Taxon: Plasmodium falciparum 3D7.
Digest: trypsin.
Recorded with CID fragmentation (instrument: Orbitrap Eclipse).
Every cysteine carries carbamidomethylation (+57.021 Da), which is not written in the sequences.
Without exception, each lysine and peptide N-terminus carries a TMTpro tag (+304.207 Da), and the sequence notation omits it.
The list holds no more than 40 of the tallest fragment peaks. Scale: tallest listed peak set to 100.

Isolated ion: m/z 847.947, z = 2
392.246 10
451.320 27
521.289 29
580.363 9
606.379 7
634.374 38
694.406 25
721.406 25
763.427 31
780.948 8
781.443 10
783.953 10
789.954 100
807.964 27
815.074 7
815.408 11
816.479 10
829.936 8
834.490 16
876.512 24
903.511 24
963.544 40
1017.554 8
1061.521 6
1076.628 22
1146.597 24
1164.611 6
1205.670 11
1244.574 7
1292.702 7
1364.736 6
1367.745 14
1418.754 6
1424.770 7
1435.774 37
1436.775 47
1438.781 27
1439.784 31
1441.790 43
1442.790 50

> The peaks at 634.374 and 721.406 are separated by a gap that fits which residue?
Delta = 87.032; match: serine (S) (residue mass 87.032).

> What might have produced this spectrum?
SELSLS[+79.9663]NEK (high, 99%)

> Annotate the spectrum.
{"y6-H3PO4": 963.544, "b3": 634.374, "y4-H3PO4": 763.427, "b2": 521.289, "y1": 451.320, "b4": 721.406, "y3": 694.406, "b6-H3PO4": 903.511, "y5-H3PO4": 876.512, "b8-H3PO4": 1146.597, "y7-H3PO4": 1076.628, "b5": 834.490, "y8-H3PO4": 1205.670, "b1": 392.246, "b5-H2O": 816.479, "y2": 580.363, "b7-H3PO4": 1017.554, "b8": 1244.574, "a3": 606.379, "y6": 1061.521}